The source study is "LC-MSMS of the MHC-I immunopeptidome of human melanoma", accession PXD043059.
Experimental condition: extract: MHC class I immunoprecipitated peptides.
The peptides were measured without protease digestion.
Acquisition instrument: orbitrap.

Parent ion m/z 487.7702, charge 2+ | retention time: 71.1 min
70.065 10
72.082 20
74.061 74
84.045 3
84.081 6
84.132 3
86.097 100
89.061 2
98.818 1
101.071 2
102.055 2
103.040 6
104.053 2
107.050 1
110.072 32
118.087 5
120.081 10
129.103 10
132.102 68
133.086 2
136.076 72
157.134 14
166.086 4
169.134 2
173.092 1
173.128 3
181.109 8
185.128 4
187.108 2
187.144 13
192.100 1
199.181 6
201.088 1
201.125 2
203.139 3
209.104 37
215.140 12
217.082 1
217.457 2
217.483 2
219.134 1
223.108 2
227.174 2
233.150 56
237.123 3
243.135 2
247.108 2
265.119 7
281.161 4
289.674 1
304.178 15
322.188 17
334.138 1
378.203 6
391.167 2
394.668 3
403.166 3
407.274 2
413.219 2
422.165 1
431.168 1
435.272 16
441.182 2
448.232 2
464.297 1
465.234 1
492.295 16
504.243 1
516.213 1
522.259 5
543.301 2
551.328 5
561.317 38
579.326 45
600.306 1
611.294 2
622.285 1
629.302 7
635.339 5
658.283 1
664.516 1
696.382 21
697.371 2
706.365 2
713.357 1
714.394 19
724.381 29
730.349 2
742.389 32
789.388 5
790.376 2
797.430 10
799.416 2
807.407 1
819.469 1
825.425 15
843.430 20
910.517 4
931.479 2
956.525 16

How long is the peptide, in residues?
Peptide length = 9 residues.

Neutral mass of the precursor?
The calculation (m/z − 1.00728) × 2 returns 973.526 Da.

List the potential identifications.
1. HALLGSYTL	99%

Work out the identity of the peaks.
132.102 y1; 233.150 y2; 209.104 b2; 322.188 b3; 435.272 b4; 492.295 b5; 579.326 b6; 742.389 b7; 843.430 b8; 215.140 y2-H2O; 378.203 y3-H2O; 465.234 y4-H2O; 522.259 y5-H2O; 635.339 y6-H2O; 819.469 y8-H2O; 304.178 b3-H2O; 561.317 b6-H2O; 281.161 b6-H2O++; 724.381 b7-H2O; 825.425 b8-H2O; 413.219 b8-H2O++; 181.109 a2; 407.274 a4; 464.297 a5; 551.328 a6; 714.394 a7; 157.134 internal AL-CO; 185.128 internal AL; 237.123 internal YT-CO; 247.108 internal YT-H2O; 265.119 internal YT; 74.061 immonium T; 86.097 immonium L/I; 110.072 immonium H; 136.076 immonium Y

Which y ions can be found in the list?
y1 and y2.